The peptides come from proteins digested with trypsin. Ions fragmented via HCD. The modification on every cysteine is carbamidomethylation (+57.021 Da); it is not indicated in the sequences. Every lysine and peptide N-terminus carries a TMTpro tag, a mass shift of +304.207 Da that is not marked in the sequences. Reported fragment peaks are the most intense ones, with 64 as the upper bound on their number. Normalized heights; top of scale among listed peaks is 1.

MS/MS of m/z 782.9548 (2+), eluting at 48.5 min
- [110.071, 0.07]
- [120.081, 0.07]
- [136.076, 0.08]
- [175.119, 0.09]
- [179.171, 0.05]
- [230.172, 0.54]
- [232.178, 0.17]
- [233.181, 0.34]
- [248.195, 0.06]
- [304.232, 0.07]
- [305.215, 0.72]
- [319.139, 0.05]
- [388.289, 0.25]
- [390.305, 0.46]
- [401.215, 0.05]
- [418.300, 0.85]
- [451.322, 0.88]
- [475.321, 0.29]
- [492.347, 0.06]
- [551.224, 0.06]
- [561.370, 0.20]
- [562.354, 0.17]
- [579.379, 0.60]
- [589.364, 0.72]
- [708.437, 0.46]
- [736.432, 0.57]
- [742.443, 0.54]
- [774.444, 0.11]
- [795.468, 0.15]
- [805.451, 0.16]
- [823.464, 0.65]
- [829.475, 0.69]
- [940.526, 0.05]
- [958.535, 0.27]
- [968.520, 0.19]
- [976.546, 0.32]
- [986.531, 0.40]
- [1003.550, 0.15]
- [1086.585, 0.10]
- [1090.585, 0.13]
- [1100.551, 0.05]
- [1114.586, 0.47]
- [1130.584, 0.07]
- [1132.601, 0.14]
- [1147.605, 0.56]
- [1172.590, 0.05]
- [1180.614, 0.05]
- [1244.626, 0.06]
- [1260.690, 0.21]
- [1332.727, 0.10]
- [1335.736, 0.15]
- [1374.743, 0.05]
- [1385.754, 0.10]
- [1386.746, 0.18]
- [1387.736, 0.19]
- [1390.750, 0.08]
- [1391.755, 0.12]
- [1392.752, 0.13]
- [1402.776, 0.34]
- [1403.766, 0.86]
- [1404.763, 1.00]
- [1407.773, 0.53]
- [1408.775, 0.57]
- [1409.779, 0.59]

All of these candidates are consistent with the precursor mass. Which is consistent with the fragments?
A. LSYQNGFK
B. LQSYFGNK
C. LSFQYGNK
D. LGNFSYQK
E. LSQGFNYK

Answer: D
Matched b and y ions per candidate: 4 for A, 4 for B, 4 for C, 14 for D and 4 for E.

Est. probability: 99%
Identified fragments:
451.322 → y1
418.300 → b1
305.215 → intact tag
589.364 → b3
829.475 → y4
823.464 → b5
579.379 → y2
736.432 → b4
1147.605 → y7
742.443 → y3
1114.586 → b7
390.305 → a1
708.437 → a4
986.531 → b6
976.546 → y5
475.321 → b2
958.535 → y5-H2O
561.370 → a3
968.520 → b6-H2O
562.354 → y2-NH3
805.451 → b5-H2O
795.468 → a5
1090.585 → y6
774.444 → p-NH3++
1086.585 → a7
136.076 → Imm-Y
1130.584 → y7-NH3
120.081 → Imm-F
319.139 → internal GNF